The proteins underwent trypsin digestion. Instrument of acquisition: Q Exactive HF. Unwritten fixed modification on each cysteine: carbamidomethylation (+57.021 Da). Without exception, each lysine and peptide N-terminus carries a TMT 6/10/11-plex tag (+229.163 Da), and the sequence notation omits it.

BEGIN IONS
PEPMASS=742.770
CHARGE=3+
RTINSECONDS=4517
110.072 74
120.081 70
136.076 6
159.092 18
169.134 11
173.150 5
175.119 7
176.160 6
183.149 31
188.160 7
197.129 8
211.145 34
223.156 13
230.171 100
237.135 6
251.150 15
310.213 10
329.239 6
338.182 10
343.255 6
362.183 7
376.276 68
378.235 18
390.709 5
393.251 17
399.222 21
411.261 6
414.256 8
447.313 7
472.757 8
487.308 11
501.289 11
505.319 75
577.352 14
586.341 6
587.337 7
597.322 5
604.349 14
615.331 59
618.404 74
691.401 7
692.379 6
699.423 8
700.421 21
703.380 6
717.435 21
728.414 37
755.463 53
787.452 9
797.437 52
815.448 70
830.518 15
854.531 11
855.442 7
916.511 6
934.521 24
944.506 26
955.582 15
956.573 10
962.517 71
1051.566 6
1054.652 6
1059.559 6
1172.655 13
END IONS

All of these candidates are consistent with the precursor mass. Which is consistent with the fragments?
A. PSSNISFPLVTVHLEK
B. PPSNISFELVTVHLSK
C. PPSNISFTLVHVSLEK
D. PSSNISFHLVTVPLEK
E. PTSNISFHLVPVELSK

Answer A: PSSNISFPLVTVHLEK.

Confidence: confident, 99%
Peak labels: 110.072 [H immonium]; 120.081 [F immonium]; 183.149 [PL-28 internal]; 211.145 [PL internal]; 223.156 [HL-28 internal]; 230.171 [cleaved tag]; 237.135 [VH internal]; 251.150 [HL internal]; 310.213 [PLV internal]; 338.182 [TVH internal]; 376.276 [y1]; 378.235 [y4^2]; 411.261 [PLVT internal]; 414.256 [b2]; 487.308 [y2-18]; 501.289 [b3]; 505.319 [y2]; 587.337 [a4]; 597.322 [b4-18]; 615.331 [b4]; 618.404 [y3]; 700.421 [a5]; 728.414 [b5]; 755.463 [y4]; 787.452 [a6]; 797.437 [b6-18]; 815.448 [b6]; 854.531 [y5]; 934.521 [a7]; 944.506 [b7-18]; 955.582 [y6]; 962.517 [b7]; 1054.652 [y7]; 1172.655 [b9]